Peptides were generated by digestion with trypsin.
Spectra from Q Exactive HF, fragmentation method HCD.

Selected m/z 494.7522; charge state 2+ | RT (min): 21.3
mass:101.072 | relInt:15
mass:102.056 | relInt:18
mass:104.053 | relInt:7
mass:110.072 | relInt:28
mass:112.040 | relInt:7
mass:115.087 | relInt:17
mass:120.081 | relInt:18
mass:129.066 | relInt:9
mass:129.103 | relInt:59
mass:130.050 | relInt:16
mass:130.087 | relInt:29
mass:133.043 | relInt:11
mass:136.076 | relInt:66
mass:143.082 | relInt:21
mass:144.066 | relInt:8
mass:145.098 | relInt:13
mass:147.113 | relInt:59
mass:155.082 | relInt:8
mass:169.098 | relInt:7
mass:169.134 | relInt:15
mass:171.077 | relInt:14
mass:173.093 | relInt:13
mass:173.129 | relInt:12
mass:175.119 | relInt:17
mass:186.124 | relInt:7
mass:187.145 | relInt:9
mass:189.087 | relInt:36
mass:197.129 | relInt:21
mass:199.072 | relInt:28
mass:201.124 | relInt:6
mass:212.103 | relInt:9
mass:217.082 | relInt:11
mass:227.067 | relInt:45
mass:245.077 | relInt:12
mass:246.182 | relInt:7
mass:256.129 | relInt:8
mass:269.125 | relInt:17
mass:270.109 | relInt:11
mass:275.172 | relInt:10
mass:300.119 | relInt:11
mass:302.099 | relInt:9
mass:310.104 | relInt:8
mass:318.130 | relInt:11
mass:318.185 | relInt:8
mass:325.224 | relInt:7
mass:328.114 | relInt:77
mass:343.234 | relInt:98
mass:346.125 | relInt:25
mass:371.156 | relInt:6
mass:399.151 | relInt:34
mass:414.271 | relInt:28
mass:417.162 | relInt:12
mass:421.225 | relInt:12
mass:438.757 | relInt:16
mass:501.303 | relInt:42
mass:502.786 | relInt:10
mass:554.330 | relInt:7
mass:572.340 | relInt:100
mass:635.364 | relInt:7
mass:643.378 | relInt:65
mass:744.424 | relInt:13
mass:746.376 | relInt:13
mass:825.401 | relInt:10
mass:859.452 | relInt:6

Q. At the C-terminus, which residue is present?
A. K = lysine.

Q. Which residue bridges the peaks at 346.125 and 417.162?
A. Difference 71.037, in line with alanine (A) (residue mass 71.037).

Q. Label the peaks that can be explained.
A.
a1: 102.056
AA-CO internal: 115.087
y1-H2O: 129.103
b1: 130.050
y1-NH3: 130.087
AA internal: 143.082
TA-CO internal: 145.098
y1: 147.113
TA-H2O internal: 155.082
AP internal: 169.098
PV-CO internal: 169.134
TA internal: 173.093
PV internal: 197.129
a2: 217.082
b2-H2O: 227.067
b2: 245.077
y2: 246.182
SAP internal: 256.129
a3: 318.130
y3-H2O: 325.224
b3-H2O: 328.114
y3: 343.234
b3: 346.125
b4-H2O: 399.151
y4: 414.271
b4: 417.162
y9-H2O²⁺: 421.225
y5: 501.303
y6-H2O: 554.330
y6: 572.340
y7: 643.378
y8: 744.424
y9: 859.452

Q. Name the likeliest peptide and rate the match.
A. [Acetyl]-SDTAASAPVK (prob. 99%)

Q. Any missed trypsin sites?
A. No site was missed.